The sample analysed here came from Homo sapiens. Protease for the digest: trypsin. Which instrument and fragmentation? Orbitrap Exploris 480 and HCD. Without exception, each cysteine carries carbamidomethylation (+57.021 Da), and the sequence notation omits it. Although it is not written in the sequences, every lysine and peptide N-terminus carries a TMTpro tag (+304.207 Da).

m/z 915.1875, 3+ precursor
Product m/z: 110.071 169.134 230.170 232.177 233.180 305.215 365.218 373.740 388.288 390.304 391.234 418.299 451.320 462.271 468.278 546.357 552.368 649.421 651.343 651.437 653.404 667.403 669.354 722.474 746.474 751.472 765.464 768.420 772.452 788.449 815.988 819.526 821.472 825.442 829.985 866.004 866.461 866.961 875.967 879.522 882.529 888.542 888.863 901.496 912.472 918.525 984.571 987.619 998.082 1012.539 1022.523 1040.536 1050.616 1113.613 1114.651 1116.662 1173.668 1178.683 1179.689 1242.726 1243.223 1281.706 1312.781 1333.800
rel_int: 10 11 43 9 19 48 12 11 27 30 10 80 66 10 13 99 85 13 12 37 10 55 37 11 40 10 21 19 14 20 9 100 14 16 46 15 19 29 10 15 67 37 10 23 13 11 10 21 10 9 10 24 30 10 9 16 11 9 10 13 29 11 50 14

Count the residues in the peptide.
Residue count: 16.

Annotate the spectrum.
451.320 = y1 | 552.368 = y2 | 651.437 = y3 | 722.474 = y4 | 819.526 = y5 | 418.299 = b1 | 546.357 = b2 | 772.452 = b4 | 901.496 = b5 | 1333.800 = b6 | 667.403 = b6++ | 765.464 = b8++ | 829.985 = b9++ | 879.522 = b10++ | 888.542 = y6-H3PO4 | 987.619 = y7-H3PO4 | 1116.662 = y8-H3PO4 | 1312.781 = y10-H3PO4 | 1050.616 = y14-H3PO4++ | 1114.651 = y15-H3PO4++ | 821.472 = b9-NH3++ | 998.082 = b13-H3PO4++ | 390.304 = a1 | 882.529 = parent-H3PO4+++ | 788.449 = int PEEK | 984.571 = int PEEKPV | 305.215 = whole tag

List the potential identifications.
IQPEEKPVEVS(ph)PAVTK (almost certain)

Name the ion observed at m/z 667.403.
What appears at m/z 667.403 is b6++, namely the first 6 residues (IQPEEK), charge 2+.

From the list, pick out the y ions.
y1, y2, y3, y4 and y5.

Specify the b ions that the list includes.
b1, b2, b4, b5, b6, b8, b9 and b10.

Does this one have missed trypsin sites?
None.